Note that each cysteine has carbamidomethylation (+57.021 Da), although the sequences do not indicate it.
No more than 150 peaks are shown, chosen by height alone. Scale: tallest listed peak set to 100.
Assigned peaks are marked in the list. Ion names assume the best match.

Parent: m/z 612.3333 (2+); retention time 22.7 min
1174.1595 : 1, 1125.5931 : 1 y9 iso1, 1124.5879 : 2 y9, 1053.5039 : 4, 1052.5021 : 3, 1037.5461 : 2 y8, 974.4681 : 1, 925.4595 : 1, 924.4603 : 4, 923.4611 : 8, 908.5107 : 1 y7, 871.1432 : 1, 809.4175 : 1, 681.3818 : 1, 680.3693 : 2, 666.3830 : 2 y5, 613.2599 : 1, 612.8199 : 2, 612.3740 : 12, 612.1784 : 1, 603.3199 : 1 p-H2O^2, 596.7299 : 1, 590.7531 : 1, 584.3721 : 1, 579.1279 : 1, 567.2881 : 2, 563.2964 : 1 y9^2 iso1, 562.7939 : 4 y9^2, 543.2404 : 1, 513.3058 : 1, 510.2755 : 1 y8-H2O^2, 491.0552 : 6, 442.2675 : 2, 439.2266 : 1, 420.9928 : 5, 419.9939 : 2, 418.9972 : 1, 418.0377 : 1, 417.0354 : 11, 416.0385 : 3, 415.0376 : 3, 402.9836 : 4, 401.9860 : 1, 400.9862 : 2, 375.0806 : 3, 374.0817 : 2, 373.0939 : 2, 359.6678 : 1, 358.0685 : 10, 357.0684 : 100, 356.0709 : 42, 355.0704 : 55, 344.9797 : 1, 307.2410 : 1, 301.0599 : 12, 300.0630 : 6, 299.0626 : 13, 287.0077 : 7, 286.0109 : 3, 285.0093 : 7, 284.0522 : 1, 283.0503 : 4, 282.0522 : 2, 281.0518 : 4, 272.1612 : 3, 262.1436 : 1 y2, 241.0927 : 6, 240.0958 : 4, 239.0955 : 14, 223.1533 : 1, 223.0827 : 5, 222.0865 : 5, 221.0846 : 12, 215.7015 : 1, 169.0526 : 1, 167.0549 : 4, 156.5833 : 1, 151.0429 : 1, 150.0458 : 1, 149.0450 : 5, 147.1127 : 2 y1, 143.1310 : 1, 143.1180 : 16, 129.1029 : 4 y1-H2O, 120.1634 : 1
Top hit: VSEEIKIYDK (very likely)
Formula: C55H90N12O19 | Share of listed intensity explained: 5% | Bond coverage: 6 of 9 | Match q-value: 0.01 | Neutral mass: 1222.652 Da | Order not shown by the fragments: E4-I5, K6-Y8

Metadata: For digestion, trypsin was used. Instrument: LTQ Orbitrap Elite; fragmentation: HCD.